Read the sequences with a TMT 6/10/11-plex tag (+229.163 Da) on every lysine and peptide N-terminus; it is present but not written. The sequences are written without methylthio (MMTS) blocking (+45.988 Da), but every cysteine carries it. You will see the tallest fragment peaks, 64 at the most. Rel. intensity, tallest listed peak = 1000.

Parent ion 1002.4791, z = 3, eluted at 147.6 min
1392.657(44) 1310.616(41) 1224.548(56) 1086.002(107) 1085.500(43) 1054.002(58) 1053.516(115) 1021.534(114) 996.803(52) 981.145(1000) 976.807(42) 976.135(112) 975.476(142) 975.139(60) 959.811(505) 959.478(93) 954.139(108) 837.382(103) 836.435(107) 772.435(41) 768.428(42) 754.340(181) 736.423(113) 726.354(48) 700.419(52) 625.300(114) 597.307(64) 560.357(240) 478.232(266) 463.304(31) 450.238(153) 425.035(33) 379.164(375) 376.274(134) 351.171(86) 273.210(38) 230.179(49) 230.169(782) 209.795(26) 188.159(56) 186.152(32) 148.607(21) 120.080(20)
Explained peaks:
376.27 y1
463.30 y2
560.36 y3
836.44 y5
768.43 y9^2
379.16 b1
478.23 b2
625.30 b3
754.34 b4
1085.50 b14^2
772.44 y5-CH4SO
736.42 y9-CH4SO^2
837.38 b5-CH4SO
351.17 a1
450.24 a2
597.31 a3
981.15 parent-CH4SO^3
996.80 parent-NH3^3
700.42 int NDKL
120.08 immonium F
230.17 tag ion
1086.00 b14^2 M+1
Top hit: CVFEM(ox)PNENDKLNDM(ox)EPSK (99%)
Calculated monoisotopic mass: 3004.4259 Da
Share of listed intensity explained: 70%
Bonds covered: 9 of 18
Measured neutral mass: 3004.415 Da
Residues the ladder does not order: M5-D10, K11-D14, M15-E16

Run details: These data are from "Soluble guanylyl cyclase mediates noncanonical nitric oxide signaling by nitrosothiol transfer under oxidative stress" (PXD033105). Species in the dataset: Mus musculus and Rattus norvegicus. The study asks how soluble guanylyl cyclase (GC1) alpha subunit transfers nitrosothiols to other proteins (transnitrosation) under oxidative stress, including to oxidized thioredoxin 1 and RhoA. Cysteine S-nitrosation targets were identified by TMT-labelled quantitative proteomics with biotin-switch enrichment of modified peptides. Enzyme used for proteolysis: trypsin. Tandem mass spectra were obtained on Q Exactive HF.